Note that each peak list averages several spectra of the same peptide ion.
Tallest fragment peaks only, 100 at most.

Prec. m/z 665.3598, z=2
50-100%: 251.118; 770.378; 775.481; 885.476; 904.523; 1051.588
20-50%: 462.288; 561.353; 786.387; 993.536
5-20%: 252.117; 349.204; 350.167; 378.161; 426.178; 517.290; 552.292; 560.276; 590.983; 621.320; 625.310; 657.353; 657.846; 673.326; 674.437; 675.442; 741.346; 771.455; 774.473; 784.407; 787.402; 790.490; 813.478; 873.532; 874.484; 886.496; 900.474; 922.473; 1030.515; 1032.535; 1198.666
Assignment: MFFETLVLTTK
Match confidence: 99%
PTMs: none
Formula: C63H100N12O17S
Share of listed intensity explained: 47%
Bonds covered: 8 of 10
Ion assignments: 251.118 (a2), 252.117 (a2 isotope), 349.204 (y3), 378.161 (int FET), 426.178 (b3), 462.288 (y4), 517.290 (y9-H2O++), 561.353 (y5), 674.437 (y6), 775.481 (y7), 904.523 (y8), 1051.588 (y9), 1198.666 (y10)

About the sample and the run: Origin (species): Zea mays. Ions fragmented via CID.